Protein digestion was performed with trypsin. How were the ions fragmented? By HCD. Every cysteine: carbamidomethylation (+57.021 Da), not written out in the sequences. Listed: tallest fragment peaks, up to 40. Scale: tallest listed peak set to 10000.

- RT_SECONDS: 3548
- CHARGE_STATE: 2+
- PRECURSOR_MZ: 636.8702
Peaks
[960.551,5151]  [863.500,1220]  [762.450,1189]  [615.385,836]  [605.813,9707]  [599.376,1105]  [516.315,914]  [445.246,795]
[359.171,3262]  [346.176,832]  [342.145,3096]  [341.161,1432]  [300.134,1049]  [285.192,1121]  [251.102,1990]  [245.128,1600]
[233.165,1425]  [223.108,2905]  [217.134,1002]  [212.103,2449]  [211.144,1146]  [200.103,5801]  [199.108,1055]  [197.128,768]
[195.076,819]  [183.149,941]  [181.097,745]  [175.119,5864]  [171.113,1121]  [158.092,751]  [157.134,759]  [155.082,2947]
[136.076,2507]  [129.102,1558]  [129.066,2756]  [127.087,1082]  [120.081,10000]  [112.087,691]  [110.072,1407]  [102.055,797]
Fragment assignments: 175.119 is y_1; 516.315 is y_4; 615.385 is y_5; 762.450 is y_6; 863.500 is y_7; 960.551 is y_8; 129.066 is b_2; 200.103 is b_3; 158.092 is y_1-NH3; 346.176 is internal-PTF; 445.246 is internal-PTFV; 112.087 is imm(R-NH3); 120.081 is imm(F)
Top candidate: AGALPTFVLLDR [near certain, 99%]
Mods: none | Precursor mass error: +1.6 ppm | Intensity explained: 42% | Backbone bonds with an ion: 8 of 11 | Neutral mass: 1271.726 Da